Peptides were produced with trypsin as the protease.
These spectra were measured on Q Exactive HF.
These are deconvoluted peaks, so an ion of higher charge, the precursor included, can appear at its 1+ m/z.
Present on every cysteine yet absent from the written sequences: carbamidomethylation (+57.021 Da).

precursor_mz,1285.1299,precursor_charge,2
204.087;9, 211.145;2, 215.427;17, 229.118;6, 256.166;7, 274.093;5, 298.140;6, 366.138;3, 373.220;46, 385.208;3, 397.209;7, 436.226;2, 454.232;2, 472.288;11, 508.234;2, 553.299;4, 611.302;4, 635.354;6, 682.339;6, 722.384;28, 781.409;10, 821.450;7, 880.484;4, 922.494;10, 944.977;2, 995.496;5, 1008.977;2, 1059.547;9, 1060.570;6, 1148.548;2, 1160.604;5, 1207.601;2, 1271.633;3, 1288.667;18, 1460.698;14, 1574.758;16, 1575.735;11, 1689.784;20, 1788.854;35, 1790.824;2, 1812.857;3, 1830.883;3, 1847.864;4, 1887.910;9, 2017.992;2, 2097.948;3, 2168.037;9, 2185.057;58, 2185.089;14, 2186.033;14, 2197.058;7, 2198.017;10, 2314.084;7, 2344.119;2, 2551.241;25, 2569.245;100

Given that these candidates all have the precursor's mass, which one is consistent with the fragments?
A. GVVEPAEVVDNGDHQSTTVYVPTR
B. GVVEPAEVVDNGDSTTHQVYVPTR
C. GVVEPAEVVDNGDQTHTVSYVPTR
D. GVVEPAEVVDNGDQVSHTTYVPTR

C, which is GVVEPAEVVDNGDQTHTVSYVPTR. Matching b and y ions: 21 for A, 21 for B, 27 for C and 22 for D.

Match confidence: confident, 99%
Matched peaks: 373.220 y3+ | 472.288 y4+ | 635.354 y5+ | 722.384 y6+ | 821.450 y7+ | 922.494 y8+ | 1059.547 y9+ | 1160.604 y10+ | 1288.667 y11+ | 1460.698 y13+ | 1574.758 y14+ | 1689.784 y15+ | 1788.854 y16+ | 1887.910 y17+ | 1008.977 y18++ | 2185.057 y20+ | 2314.084 y21+ | 256.166 b3+ | 385.208 b4+ | 553.299 b6+ | 682.339 b7+ | 781.409 b8+ | 880.484 b9+ | 995.496 b10+ | 1847.864 b18+ | 2097.948 b20+ | 2197.058 b21+ | 1271.633 y11-NH3+ | 2168.037 y20-NH3+ | 1148.548 b12-H2O+ | 2569.245 parent+ | 229.118 int. VE | 298.140 int. EPA | 397.209 int. VEPA | 611.302 int. PAEVVD